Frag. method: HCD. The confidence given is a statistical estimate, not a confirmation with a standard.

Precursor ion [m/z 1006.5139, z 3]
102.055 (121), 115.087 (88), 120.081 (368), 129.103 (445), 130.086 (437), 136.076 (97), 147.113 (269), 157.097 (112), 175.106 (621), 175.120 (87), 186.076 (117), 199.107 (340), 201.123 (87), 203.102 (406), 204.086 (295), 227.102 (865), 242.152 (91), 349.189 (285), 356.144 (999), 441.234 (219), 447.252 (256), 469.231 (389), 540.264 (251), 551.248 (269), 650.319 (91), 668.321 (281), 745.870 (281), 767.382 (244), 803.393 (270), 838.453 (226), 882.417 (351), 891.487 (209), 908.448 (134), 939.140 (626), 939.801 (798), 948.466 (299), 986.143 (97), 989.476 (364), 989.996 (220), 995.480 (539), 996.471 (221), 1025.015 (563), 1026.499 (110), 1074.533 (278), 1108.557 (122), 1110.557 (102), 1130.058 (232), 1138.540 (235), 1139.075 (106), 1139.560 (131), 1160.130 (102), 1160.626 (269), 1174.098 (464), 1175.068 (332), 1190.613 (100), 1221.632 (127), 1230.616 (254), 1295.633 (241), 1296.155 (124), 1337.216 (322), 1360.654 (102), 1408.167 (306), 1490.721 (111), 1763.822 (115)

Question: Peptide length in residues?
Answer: It has 29 residues.

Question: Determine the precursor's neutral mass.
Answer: Applying (m/z − 1.00728) × 3 yields 3016.520 Da.

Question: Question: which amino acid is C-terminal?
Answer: Lysine, symbol K.

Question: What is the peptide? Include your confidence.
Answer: {"TTPEEIAQVATISAN(+0.98)GDKEIGNIISDAMK": "very likely"}

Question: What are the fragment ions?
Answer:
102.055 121 imm. E
115.087 88 ?
120.081 368 ?
129.103 445 y1-18
130.086 437 y1-17
136.076 97 ?
147.113 269 y1
157.097 112 ?
175.106 621 a2
175.120 87 ?
186.076 117 ?
199.107 340 ?
201.123 87 ?
203.102 406 b2
204.086 295 ?
227.102 865 ?
242.152 91 ?
349.189 285 y3
356.144 999 int. PEE
441.234 219 ?
447.252 256 ?
469.231 389 int. PEEI
540.264 251 int. PEEIA
551.248 269 y5
650.319 91 ?
668.321 281 int. PEEIAQ
745.870 281 y14^2
767.382 244 ?
803.393 270 y15^2
838.453 226 ?
882.417 351 y17^2
891.487 209 ?
908.448 134 ?
939.140 626 y27^3
939.801 798 ?
948.466 299 y9
986.143 97 ?
989.476 364 y19^2
989.996 220 ?
995.480 539 ?
996.471 221 ?
1025.015 563 y20^2
1026.499 110 b20-18^2
1074.533 278 y21^2
1108.557 122 ?
1110.557 102 ?
1130.058 232 y22-17^2
1138.540 235 ?
1139.075 106 ?
1139.560 131 ?
1160.130 102 ?
1160.626 269 ?
1174.098 464 y23^2
1175.068 332 ?
1190.613 100 y11
1221.632 127 y24-18^2
1230.616 254 y24^2
1295.633 241 ?
1296.155 124 ?
1337.216 322 ?
1360.654 102 ?
1408.167 306 ?
1490.721 111 ?
1763.822 115 y17